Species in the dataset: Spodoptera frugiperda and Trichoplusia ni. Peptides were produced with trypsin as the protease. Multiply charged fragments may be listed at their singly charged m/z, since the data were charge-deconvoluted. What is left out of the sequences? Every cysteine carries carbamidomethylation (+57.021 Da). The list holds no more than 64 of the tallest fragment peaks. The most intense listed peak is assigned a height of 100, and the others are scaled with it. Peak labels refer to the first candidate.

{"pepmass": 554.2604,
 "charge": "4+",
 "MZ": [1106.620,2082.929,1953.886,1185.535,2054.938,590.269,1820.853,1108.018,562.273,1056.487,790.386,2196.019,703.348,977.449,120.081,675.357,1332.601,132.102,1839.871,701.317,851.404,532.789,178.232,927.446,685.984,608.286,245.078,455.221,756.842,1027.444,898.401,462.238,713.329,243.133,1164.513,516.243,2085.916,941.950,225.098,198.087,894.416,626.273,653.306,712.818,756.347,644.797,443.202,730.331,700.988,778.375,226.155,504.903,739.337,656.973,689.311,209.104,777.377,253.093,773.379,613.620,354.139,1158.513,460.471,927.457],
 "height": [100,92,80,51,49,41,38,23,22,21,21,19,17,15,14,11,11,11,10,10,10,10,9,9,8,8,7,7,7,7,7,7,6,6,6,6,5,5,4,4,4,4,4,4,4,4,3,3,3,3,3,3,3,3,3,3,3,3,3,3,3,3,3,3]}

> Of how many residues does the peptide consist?
It contains 19 residues.

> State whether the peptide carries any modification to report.
Negative.

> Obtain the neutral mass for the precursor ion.
2213.012 Da; that is (m/z − 1.00728) times 4.

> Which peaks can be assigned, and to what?
y1 +L 132.102 | y12(2+) 712.818 | y13(2+) +S 756.347 | b4 443.202 | b5 +F 590.269 | b6 +I 703.348 | b7 +S 790.386 | b8 +H 927.446 | b9 +E 1056.487 | b10 +E 1185.535 | b11 +F 1332.601 | b15(2+) 851.404 | b16(3+) +H 613.620 | b17 +D 1953.886 | b17(2+) 977.449 | b18 +E 2082.929 | y2-18 243.133 | y7-17 778.375 | b8-18(2+) 455.221 | b12-18(2+) 701.317 | b16-18 1820.853 | a5 562.273 | a6 675.357 | a18 2054.938 | internal-SH 225.098 | internal-PK 226.155 | internal-DE 245.078 | internal-HD 253.093 | internal-SHE 354.139 | F immonium 120.081

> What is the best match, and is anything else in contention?
DRNGFISHEEFSGPKHDEL
Confidence in the match: very high
Also possible: n/a

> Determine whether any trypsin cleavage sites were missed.
2 altogether: after R2 and K15.

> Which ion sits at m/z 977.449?
The signal at m/z 977.449 is annotated b17(2+): the first 17 residues (DRNGFISHEEFSGPKHD), charge 2+.

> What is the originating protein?
peptidylprolyl isomerase (LOC113506142, A0A7E5WX97, Trichoplusia ni), residues 166 to 184.